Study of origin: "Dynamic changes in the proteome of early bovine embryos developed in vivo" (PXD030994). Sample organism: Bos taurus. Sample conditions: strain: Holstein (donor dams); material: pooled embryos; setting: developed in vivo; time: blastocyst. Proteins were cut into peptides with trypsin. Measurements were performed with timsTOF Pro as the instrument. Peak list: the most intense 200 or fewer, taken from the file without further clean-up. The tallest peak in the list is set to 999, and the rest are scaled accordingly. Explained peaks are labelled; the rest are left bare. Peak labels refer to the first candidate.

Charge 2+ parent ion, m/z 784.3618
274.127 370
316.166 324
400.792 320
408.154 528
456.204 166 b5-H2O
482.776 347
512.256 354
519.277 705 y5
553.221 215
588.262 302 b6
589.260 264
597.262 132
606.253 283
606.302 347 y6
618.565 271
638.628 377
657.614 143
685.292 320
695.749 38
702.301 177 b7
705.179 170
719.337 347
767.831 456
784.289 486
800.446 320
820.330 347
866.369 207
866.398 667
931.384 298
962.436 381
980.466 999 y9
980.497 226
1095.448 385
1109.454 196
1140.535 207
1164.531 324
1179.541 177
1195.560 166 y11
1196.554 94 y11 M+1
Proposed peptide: DGSLTNNPYSGDVTK
Probability: 90%
PTMs: none; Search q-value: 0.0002; Organism: Bos taurus; Neutral mass: 1566.709 Da